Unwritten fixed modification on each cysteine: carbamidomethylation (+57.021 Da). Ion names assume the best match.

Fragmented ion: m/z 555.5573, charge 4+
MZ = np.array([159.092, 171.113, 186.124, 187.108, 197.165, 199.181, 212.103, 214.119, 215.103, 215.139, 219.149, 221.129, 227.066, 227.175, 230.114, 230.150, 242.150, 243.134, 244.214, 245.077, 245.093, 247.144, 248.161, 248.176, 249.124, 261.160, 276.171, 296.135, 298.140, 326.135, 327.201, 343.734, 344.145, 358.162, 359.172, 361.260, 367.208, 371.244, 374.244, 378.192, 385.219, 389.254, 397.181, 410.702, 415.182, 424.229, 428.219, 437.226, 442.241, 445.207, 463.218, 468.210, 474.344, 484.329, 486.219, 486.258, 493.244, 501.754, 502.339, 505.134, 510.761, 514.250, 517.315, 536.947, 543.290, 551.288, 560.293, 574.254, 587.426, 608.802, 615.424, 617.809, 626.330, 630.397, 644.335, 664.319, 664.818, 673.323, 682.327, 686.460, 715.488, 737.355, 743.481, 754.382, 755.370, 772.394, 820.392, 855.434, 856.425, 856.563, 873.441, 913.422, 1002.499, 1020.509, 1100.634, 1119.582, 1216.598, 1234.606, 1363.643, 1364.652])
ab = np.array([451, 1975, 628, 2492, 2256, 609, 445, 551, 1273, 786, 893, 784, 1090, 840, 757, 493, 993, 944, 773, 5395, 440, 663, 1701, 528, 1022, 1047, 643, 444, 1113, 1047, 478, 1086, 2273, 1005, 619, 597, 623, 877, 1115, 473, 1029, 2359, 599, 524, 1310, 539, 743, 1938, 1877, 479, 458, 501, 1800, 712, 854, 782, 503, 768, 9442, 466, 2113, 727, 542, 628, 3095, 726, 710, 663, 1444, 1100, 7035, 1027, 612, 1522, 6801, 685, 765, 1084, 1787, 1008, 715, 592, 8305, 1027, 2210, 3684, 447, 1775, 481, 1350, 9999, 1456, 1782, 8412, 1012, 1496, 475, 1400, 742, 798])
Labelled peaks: 248.16 [y2 +TK]; 385.22 [y3 +H]; 442.24 [y4 +G]; 543.29 [y5 +T]; 644.34 [y6 +T]; 772.39 [y7 +Q]; 873.44 [y8 +T]; 437.23 [y8(2+)]; 1020.51 [y9 +F]; 510.76 [y9(2+)]; 1119.58 [y10 +V]; 560.29 [y10(2+)]; 1234.61 [y11 +D]; 617.81 [y11(2+)]; 1363.64 [y12 +E]; 682.33 [y12(2+)]; 276.17 [b2 +KF]; 389.25 [b3 +L]; 502.34 [b4 +I]; 615.42 [b5 +L]; 686.46 [b6 +A]; 343.73 [b6(2+)]; 743.48 [b7 +G]; 856.56 [b8 +I]; 1100.63 [b10 +ED]; 230.15 [y2-H2O]; 367.21 [y3-H2O]; 424.23 [y4-H2O]; 626.33 [y6-H2O]; 754.38 [y7-H2O]; 755.37 [y7-NH3]; 378.19 [y7-NH3(2+)]; 855.43 [y8-H2O]; 428.22 [y8-H2O(2+)]; 1002.50 [y9-H2O]; 501.75 [y9-H2O(2+)]; 551.29 [y10-H2O(2+)]; 1216.60 [y11-H2O]; 608.80 [y11-H2O(2+)]; 673.32 [y12-H2O(2+)]; 371.24 [b3-H2O]; 186.12 [b3-H2O(2+)]; 484.33 [b4-H2O]; 248.18 [a2]; 361.26 [a3]; 474.34 [a4]; 587.43 [a5]; 715.49 [a7]; 171.11 [int GI]; 187.11 [int DV-CO]; 199.18 [int LI-CO]; 212.10 [int TQ-H2O]; 215.10 [int DV]; 215.14 [int IE-CO]; 219.15 [int VF-CO]; 221.13 [int FT-CO]; 227.07 [int ED-H2O]; 227.18 [int LI]; 230.11 [int TQ]; 242.15 [int LAG]; 243.13 [int IE]; 245.08 [int ED]; 247.14 [int VF]; 249.12 [int FT]; 261.16 [int FL]; 296.14 [int TGH]; 326.14 [int EDV-H2O]; 344.15 [int EDV]; 358.16 [int IED]; 374.24 [int FLI]; 397.18 [int TTGH]; 415.18 [int GIED]; 463.22 [int DVFT]; 1364.65 [y12 iso1]
Top candidate: KFLILAGIEDVFTQTTGHTK, 99%
Modifications: none; Molecular formula: C102H163N25O30; Monoisotopic mass: 2218.1998 Da; Share of listed intensity explained: 87%; Backbone bonds with an ion: 17 of 19; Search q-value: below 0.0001; Source protein: Small ribosomal subunit protein uS5 (EHI_020280, C4M7U0); Position in protein: 188-207; Protein's organism: Entamoeba histolytica; Residues whose order the peaks leave open: K1-F2, T19-K20

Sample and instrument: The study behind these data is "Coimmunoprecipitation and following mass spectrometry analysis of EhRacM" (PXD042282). Source organism: Entamoeba histolytica HM-1:IMSS. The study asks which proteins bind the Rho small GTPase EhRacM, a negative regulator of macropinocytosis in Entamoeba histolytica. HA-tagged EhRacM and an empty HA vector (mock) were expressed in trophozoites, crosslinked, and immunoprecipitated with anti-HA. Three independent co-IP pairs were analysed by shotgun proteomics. Conditions of this sample: strain: HM-1:IMSS; material: trophozoites; genotype: empty vector (pEhEx-HA mock); treatment: DSP crosslinking; medium: BIS medium; extract: anti-HA co-immunoprecipitation eluate. Protease for the digest: trypsin. Spectrometer: Orbitrap Fusion Lumos.